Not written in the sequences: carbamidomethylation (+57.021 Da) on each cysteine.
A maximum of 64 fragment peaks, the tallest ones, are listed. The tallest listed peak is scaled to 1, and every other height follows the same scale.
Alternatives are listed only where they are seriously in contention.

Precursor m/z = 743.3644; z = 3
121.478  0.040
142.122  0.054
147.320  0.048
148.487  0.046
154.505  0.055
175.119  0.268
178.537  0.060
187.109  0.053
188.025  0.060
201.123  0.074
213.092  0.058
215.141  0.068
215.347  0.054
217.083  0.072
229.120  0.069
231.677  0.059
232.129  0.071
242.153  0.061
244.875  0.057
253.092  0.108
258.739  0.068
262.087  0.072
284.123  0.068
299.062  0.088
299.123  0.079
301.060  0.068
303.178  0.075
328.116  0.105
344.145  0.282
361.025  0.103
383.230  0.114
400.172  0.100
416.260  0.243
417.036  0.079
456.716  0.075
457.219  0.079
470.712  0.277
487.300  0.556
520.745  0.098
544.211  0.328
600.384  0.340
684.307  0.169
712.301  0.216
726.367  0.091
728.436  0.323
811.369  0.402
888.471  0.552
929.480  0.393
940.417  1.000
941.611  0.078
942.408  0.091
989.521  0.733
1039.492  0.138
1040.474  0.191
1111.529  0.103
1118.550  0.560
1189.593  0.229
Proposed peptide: YQHDPAVEVAETCQIALQR, firm
Molecular formula: C95H150N28O32S; Calculated monoisotopic mass: 2227.0692 Da; Error: +1.0 ppm; Intensity explained: 68%; Bonds covered: 14 of 18; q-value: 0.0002; Order taken from the database: Y1-D4, P5-A6
Marked peaks:
121.478  0.040 [?]
142.122  0.054 [?]
147.320  0.048 [?]
148.487  0.046 [?]
154.505  0.055 [?]
175.119  0.268 [y1]
178.537  0.060 [?]
187.109  0.053 [?]
188.025  0.060 [?]
201.123  0.074 [VE-28 internal]
213.092  0.058 [?]
215.141  0.068 [?]
215.347  0.054 [?]
217.083  0.072 [?]
229.120  0.069 [VE internal]
231.677  0.059 [?]
232.129  0.071 [?]
242.153  0.061 [?]
244.875  0.057 [?]
253.092  0.108 [HD internal]
258.739  0.068 [?]
262.087  0.072 [TC internal]
284.123  0.068 [DPA internal]
299.062  0.088 [?]
299.123  0.079 [?]
301.060  0.068 [?]
303.178  0.075 [y2]
328.116  0.105 [?]
344.145  0.282 [?]
361.025  0.103 [?]
383.230  0.114 [?]
400.172  0.100 [?]
416.260  0.243 [y3]
417.036  0.079 [?]
456.716  0.075 [?]
457.219  0.079 [?]
470.712  0.277 [b8(2+)]
487.300  0.556 [y4]
520.745  0.098 [?]
544.211  0.328 [b4]
600.384  0.340 [y5]
684.307  0.169 [a6]
712.301  0.216 [b6]
726.367  0.091 [?]
728.436  0.323 [y6]
811.369  0.402 [b7]
888.471  0.552 [y7]
929.480  0.393 [?]
940.417  1.000 [b8]
941.611  0.078 [?]
942.408  0.091 [?]
989.521  0.733 [y8]
1039.492  0.138 [b9]
1040.474  0.191 [?]
1111.529  0.103 [?]
1118.550  0.560 [y9]
1189.593  0.229 [y10]

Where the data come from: Organisms in this study: Spodoptera frugiperda and Trichoplusia ni. Conditions of this sample: strain: High Five; material: cells; extract: tryptic peptides, high pH reversed-phase prefractionated; method: MaxQuant Andromeda peak list, HCD FTMS. The proteins underwent trypsin digestion. The peak lists were processed by MaxQuant, which moves fragments of known charge to their 1+ m/z.